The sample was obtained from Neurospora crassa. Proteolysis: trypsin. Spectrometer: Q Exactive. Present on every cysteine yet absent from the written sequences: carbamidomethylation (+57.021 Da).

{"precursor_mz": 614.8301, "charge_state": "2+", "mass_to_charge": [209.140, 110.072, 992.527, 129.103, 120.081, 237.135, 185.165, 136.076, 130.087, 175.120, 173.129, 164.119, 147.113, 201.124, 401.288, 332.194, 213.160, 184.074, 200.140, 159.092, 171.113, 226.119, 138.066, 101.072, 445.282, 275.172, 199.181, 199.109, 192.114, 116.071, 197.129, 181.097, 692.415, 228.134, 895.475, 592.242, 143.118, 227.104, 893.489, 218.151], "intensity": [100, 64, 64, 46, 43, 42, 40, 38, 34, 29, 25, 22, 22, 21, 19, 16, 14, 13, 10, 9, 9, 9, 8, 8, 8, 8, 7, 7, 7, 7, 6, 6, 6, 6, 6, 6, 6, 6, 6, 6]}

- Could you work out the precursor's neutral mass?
  In daltons, 1227.646, from (m/z − 1.00728) × 2.

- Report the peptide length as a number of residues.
  It has 10 residues.

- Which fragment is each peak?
  175.120 = y1 | 401.288 = y3 | 332.194 = y5(2+) | 895.475 = y7 | 992.527 = y8 | 237.135 = b2 | 209.140 = a2 | 171.113 = internal PT-28 | 181.097 = internal PT-18 | 197.129 = internal VP | 199.109 = internal PT | 592.242 = internal PTMFD | 110.072 = H immonium | 120.081 = F immonium

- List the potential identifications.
  HVPTMFDLLR - 0.99

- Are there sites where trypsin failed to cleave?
  No site was missed.

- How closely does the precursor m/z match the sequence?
  The calculated m/z comes out at 614.8290, for an error of +1.8 ppm.

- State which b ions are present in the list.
  b2.

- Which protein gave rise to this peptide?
  Presequence protease, mitochondrial (cym-1, Q7S7C0), residues 668 to 677.